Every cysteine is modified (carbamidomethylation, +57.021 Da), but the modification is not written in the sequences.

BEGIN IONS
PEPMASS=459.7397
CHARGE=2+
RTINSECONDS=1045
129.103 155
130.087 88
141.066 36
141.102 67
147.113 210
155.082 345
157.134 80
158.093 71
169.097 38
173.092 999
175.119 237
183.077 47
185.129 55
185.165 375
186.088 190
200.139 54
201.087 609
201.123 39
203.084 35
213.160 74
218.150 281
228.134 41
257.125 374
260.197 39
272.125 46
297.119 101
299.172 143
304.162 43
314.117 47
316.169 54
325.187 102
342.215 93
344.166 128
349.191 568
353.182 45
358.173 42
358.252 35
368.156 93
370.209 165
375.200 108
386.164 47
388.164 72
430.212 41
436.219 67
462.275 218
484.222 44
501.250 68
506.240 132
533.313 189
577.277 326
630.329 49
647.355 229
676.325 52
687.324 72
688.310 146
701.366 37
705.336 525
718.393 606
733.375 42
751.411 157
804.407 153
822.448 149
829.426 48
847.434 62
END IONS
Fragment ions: y1-H2O = 129.103, y1-NH3 = 130.087, y1 = 147.113, AI-CO internal = 157.134, AN-CO internal = 158.093, a2 = 173.092, b2-H2O = 183.077, AI internal = 185.129, AN internal = 186.088, y2-H2O = 200.139, b2 = 201.087, y2-NH3 = 201.123, MA internal = 203.084, y2 = 218.150, ANA internal = 257.125, b3 = 272.125, NAI internal = 299.172, AIM internal = 316.169, y3 = 349.191, a4 = 358.173, b4-H2O = 368.156, ANAI internal = 370.209, b4 = 386.164, NAIM internal = 430.212, y4 = 462.275, y5 = 533.313, y6-NH3 = 630.329, y6 = 647.355, y7-NH3 = 701.366, y7 = 718.393, y8-H2O = 829.426, y8 = 847.434
Best match: AEANAIMAK
Certainty: 99%
Precursor error: +0.9 ppm
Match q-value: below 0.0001
Apparently also in the isolation window: IVQAMAER [z=2] - y1 = 175.119, b2 = 213.160, y2 = 304.162, y3 = 375.200, y4 = 506.240, y5 = 577.277, y6 = 705.336, y7 = 804.407

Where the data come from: The biological material was derived from Moorella thermoacetica ATCC 39073. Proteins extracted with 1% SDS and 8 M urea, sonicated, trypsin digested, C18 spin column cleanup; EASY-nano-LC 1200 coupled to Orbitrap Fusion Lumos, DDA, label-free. Conditions of this sample: strain: ATCC 39073. Digestion of the proteins employed trypsin. How were the spectra acquired? On Orbitrap Fusion Lumos, using HCD.